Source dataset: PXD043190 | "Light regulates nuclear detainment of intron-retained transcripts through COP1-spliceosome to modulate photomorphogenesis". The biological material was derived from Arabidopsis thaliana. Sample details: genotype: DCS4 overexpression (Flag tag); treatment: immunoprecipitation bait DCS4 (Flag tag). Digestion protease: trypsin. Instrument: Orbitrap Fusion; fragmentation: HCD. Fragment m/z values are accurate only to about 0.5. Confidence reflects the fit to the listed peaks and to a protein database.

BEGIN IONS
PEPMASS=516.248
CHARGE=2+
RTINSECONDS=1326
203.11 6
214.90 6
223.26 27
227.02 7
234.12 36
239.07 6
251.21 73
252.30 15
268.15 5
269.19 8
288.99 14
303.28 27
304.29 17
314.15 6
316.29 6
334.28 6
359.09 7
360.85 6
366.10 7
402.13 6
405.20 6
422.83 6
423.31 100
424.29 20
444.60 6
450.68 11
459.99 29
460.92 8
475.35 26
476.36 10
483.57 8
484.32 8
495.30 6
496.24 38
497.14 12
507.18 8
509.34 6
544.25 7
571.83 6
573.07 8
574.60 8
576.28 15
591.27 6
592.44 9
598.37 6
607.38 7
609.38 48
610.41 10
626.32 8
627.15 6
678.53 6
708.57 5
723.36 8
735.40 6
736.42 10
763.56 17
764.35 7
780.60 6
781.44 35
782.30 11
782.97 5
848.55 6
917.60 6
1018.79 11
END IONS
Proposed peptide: LHNEDPGIH
Confidence: 99%
Formula: C44H66N14O15
Calculated mass: 1030.4832 Da
Share of listed intensity explained: 43%
Backbone bonds with an ion: 5 of 8
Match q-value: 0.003
Precursor neutral mass: 1030.481 Da
Matched peaks: y4 (423.31), b2 (251.21), b5 (609.38), y7 (781.44), y8++ (459.99), a2 (223.26), y4 iso1 (424.29), y7 iso1 (782.30), b5 iso1 (610.41), y2 (269.19), a7 (735.40), y6++ (334.28), b5-H2O (591.27)